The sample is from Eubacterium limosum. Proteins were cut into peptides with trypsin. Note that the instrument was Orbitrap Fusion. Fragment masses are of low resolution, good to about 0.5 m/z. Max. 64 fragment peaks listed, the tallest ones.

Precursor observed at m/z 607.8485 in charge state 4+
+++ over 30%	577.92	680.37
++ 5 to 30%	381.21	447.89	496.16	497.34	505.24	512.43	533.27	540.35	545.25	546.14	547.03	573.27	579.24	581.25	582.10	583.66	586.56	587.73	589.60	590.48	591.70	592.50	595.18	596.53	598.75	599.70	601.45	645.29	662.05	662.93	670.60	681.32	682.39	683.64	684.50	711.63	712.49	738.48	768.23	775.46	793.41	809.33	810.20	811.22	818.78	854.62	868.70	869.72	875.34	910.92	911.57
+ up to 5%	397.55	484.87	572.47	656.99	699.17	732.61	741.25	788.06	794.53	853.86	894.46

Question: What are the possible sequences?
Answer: AKEIKPDIIGISGVLTLAIDSM(+15.99)K
Estimated probability: 99%

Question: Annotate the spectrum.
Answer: y3 at 381.21; y4 at 496.16; y6 at 680.37; y7 at 793.41; y8 at 894.46; b13++ at 662.05; b14++ at 711.63; b15++ at 768.23; b16++ at 818.78; b17++ at 875.34; b18++ at 910.92; b19+++ at 645.29; b20+++ at 683.64; y7-H2O at 775.46; b17-H2O+++ at 577.92; y4 isotope at 497.34; y6 isotope at 681.32

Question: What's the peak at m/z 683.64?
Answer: The signal at m/z 683.64 corresponds to b20+++, namely the first 20 residues (AKEIKPDIIGISGVLTLAID), charge 3+.

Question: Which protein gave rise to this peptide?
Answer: Quaternary-amine-specific corrinoid protein (mtqC, P0DX07), residues 137 to 159.

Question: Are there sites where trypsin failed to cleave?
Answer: Yes, 1; the enzyme did not cut after K2.